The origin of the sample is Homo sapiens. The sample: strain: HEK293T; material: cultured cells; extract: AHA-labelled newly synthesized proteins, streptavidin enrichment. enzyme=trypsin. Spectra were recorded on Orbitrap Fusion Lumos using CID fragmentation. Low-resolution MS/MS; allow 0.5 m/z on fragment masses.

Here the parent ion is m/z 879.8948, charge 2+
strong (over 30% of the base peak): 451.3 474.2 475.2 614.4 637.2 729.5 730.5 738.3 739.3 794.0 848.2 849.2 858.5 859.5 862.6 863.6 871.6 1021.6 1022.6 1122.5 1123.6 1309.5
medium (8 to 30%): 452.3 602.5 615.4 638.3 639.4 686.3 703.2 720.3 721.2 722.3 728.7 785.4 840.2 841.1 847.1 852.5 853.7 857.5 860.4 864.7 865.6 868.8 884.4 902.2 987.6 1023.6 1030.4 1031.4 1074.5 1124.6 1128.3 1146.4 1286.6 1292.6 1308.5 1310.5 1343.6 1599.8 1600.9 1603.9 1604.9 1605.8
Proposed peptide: (ac)-MENGYTYEDYK(tmtpro)
Reliability: 99%
Modified residues: acetylation on the N-terminus and a TMTpro tag on K11 | Precursor error: -1.6 ppm | Backbone bonds with an ion: 7 of 10 | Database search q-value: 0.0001 | Protein: Purine nucleoside phosphorylase (PNP, P00491) | Position in protein: 1-11 | Neutral mass: 1757.775 Da
Labelled peaks: y1 451.3, y1 isotope 452.3, b4 474.2, y2 614.4, y2 isotope 615.4, b5 637.2, b6-H2O 720.3, y3 729.5, y3 isotope 730.5, b6 738.3, y4 858.5, b7-NH3 884.4, y5 1021.6, b8 1030.4, y6 1122.5, b10 1308.5